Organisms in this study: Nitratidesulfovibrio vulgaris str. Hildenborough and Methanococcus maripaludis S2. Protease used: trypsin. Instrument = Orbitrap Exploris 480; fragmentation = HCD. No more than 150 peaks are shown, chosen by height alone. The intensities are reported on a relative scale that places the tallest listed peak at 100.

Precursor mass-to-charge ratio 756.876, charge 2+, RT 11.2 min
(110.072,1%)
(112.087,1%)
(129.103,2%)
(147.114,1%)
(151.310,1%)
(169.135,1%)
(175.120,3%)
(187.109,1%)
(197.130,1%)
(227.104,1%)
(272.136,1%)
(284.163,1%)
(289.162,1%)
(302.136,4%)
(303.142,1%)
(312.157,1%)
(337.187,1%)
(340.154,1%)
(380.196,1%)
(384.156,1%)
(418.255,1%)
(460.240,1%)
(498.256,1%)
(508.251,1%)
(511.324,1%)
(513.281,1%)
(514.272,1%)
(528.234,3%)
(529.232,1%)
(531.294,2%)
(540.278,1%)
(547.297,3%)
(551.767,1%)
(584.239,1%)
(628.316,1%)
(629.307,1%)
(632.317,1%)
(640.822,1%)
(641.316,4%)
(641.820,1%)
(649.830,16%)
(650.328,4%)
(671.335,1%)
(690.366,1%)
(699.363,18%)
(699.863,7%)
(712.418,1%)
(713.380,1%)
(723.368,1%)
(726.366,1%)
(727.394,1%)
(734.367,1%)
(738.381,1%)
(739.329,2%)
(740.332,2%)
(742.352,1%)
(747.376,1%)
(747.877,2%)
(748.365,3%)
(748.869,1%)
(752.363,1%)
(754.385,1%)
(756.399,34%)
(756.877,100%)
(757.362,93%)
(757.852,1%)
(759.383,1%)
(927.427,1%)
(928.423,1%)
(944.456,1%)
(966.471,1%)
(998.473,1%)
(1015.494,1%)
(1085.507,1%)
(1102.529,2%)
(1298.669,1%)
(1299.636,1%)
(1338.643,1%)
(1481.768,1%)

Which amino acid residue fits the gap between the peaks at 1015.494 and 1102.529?
Gap 87.035: serine (S), residue mass 87.032.

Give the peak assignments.
175.120 [y1 +R] | 418.255 [y3 +SR] | 547.297 [y4 +E] | 759.383 [y6 +PD] | 944.456 [y9 +GGA] | 1015.494 [y10 +A] | 508.251 [y10++] | 1102.529 [y11 +S] | 551.767 [y11++] | 1298.669 [y13 +PV] | 649.830 [y13++] | 699.363 [y14++ +V] | 312.157 [b3 +DVP] | 498.256 [b5 +VS] | 754.385 [b9] | 966.471 [b11 +PD] | 1338.643 [b14 +ESR] | 742.352 [y6-NH3] | 927.427 [y9-NH3] | 998.473 [y10-NH3] | 1085.507 [y11-NH3] | 640.822 [y13-H2O++] | 641.316 [y13-NH3++] | 690.366 [y14-H2O++] | 187.109 [a2] | 284.163 [a3] | 747.877 [precursor-H2O++] | 748.365 [precursor-NH3++] | 756.877 [precursor++] | 169.135 [internal VP-CO] | 197.130 [internal VP] | 112.087 [R-NH3 immonium] | 641.820 [y13-NH3++ isotope] | 650.328 [y13++ isotope] | 699.863 [y14++ isotope] | 748.869 [precursor-NH3++ isotope] | 928.423 [y9-NH3 isotope]

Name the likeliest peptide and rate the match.
DVPVSAGGAPDESRR (prob. 0.99)

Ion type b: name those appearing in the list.
b3, b5, b9, b11 and b14.